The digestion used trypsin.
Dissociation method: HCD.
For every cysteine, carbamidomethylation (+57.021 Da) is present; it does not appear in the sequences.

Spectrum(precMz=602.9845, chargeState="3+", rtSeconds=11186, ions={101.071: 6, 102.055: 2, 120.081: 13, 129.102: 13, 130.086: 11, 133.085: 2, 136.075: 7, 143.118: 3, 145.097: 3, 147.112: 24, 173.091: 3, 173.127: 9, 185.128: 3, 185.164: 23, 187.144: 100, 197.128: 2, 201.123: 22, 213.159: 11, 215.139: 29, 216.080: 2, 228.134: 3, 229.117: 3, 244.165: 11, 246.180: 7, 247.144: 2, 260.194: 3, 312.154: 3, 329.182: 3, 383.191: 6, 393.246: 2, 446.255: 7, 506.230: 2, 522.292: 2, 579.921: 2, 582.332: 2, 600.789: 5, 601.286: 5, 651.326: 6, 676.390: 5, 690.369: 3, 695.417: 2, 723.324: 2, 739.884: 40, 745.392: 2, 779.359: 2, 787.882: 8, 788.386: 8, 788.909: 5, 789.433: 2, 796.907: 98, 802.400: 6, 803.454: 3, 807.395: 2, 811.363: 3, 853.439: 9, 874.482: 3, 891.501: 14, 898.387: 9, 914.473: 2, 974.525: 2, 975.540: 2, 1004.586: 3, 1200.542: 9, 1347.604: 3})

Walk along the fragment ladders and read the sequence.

The precursor appears at m/z 602.9845 with charge 3+; its neutral mass is 1805.932 Da.

Series: y; read from: C-terminus; start: water plus a proton (19.018):
y1 147.112: +128.094 = K
y2 246.180: +99.068 = V
y3 393.246: +147.066 = F
y4 522.292: +129.046 = E
y5 651.326: +129.034 = E
y6 811.363: +160.037 = C(+57.02)
y7 898.387: +87.024 = S
Last y ion to MH+: 908.55 = a gap, left open

b ions read from the N-terminal end; the starting point is a proton (1.007):
b2 215.139: +214.132 = a gap, perhaps L/I + T
b3 329.182: +114.043 = N
b5 582.332: +253.150 = a gap, perhaps P + R
b6 695.417: +113.085 = L/I

Across the two ladders, b 695.417 to the complement of y 898.387: 214.14 = a gap, perhaps L/I + T

Putting the steps together: {214.132}N{253.150}L{214.14}SCEEFVK. This is not a full sequence. L stands for leucine or isoleucine, which have the same mass.

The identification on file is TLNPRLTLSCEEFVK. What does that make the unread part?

214.132 Da is TL, whose residues add up to 214.132.
253.150 Da is PR, whose residues add up to 253.154.
214.14 Da is TL, whose residues add up to 214.132.
The peptide's calculated mass is 1805.935 Da.

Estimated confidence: 0.99
Peaks accounted for:
a2	187.144
y13++	796.907
y12++	739.884
b2	215.139
y1	147.112
internal LS	201.123
y1-H2O	129.102
imm. F	120.081
y1-NH3	130.086
y14++	853.439
internal LS-CO	173.127
y7	898.387
y13-NH3++	788.386
y2	246.180
y5	651.326
y6	811.363
internal LN	228.134
b3	329.182
b3-NH3	312.154
y4	522.292
b5	582.332
b6	695.417
imm. E	102.055
y3++	197.128
y3	393.246
internal FV	247.144